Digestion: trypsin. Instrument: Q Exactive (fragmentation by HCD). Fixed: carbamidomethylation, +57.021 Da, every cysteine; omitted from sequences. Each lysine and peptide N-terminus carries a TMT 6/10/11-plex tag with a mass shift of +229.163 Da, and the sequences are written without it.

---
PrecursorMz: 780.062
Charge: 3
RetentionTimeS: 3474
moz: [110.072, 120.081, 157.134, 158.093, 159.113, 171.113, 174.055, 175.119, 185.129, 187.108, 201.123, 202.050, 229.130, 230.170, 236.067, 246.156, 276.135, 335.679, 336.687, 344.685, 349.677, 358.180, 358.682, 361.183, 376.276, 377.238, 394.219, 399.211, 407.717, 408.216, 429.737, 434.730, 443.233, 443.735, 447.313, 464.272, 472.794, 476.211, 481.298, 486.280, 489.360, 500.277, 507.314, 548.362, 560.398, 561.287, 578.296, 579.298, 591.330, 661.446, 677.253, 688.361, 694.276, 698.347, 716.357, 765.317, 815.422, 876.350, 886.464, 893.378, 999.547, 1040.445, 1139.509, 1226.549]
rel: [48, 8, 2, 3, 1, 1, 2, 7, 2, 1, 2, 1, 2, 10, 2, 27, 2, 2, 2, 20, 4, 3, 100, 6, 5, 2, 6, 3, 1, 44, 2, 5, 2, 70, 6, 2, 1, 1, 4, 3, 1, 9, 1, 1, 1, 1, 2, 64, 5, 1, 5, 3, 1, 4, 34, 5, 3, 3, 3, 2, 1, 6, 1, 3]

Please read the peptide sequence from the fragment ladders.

A neutral mass of 2337.164 Da follows from the precursor at m/z 780.062 with charge 3+.

y ions: C-terminus first, starting mass water plus a proton (19.018):
y1 175.119: +156.101 = R
y2 246.156: +71.037 = A
y3 361.183: +115.027 = D
y4 476.211: +115.028 = D
y? 694.276: +218.065 = a gap, perhaps A + M(+15.99), or M + S
y? 765.317: +71.041 = A
y? 893.378: +128.061 = Q
y? 1040.445: +147.067 = F
y? 1139.509: +99.064 = V
y? 1226.549: +87.040 = S
Remainder from the last y ion to MH+: 1111.62 = a gap of unknown composition

Starting from a proton (1.007), the b series reads from the N-terminus:
b1 377.238: +376.231 = F with the terminal +229.16
b2 464.272: +87.034 = S
b3 579.298: +115.026 = D
b4 716.357: +137.059 = H
b5 815.422: +99.065 = V
b6 886.464: +71.042 = A
b7 999.547: +113.083 = L/I

From b 999.547, y 1226.549 and the neutral mass: 113.08 = L/I

From these steps alone: FSDHVALLSVFQA(218.065 Da)DDAR. Any L could be I.

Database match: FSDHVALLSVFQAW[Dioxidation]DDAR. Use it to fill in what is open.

218.065 Da is W[Dioxidation], whose residues add up to 218.069.
Calculated mass 2337.159 Da; observed 2337.164 Da.

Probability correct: 0.90
Annotated peaks:
110.072 immonium H
120.081 immonium F
157.134 internal AL-CO
158.093 y1-NH3
159.113 internal SV-CO
171.113 internal VA
175.119 y1
185.129 internal AL
187.108 internal SV
201.123 internal LS
229.130 y2-NH3
230.170 cleaved tag
246.156 y2
276.135 internal FQ
349.677 b4-H2O++
358.682 b4++
361.183 y3
377.238 b1
399.211 b5-H2O++
408.216 b5++
434.730 b6-H2O++
443.735 b6++
464.272 b2
476.211 y4
500.277 b7++
561.287 b3-H2O
579.298 b3
591.330 b9-H2O++
677.253 y5-NH3
688.361 a4
694.276 y5
698.347 b4-H2O
716.357 b4
765.317 y6
815.422 b5
876.350 y7-NH3
886.464 b6
893.378 y7
999.547 b7
1040.445 y8
1139.509 y9
1226.549 y10